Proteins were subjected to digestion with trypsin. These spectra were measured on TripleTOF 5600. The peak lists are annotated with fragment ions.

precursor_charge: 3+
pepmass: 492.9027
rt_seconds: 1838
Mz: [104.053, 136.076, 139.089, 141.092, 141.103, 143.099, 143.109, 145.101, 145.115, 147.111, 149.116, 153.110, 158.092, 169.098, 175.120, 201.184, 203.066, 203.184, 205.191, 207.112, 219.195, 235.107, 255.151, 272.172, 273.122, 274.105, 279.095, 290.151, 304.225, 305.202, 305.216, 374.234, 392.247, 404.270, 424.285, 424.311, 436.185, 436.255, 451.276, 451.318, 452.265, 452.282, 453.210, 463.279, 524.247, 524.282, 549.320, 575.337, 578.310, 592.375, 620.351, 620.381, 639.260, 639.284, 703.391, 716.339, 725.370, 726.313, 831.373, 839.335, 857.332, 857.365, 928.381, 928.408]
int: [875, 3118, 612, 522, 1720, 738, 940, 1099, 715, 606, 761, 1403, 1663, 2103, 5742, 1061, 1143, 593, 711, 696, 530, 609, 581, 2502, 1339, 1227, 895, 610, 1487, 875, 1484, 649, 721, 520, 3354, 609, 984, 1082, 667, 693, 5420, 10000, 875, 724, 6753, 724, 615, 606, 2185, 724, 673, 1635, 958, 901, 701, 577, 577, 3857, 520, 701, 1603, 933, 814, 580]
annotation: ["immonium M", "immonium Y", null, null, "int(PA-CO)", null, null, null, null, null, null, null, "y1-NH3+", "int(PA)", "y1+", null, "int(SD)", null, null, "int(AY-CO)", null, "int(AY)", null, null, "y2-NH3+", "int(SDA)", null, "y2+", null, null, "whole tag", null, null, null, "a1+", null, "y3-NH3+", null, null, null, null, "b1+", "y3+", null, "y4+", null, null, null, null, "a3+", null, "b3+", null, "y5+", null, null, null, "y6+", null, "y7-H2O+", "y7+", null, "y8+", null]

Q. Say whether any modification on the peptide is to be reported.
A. Yes, the following: an iTRAQ 8-plex tag on the N-terminus.

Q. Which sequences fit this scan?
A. [+304.2054]-FPAMSDAYDR (0.99)

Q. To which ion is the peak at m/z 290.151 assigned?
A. The ion observed at m/z 290.151 is y2+. It represents the last 2 residues (DR), charge 1+.

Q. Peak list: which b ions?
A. b1 and b3.

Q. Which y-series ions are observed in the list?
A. y1, y2, y3, y4, y5, y6, y7 and y8.

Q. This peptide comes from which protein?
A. Purine nucleoside phosphorylase (PNP, A0ABI7XWD4), residues 173 to 182.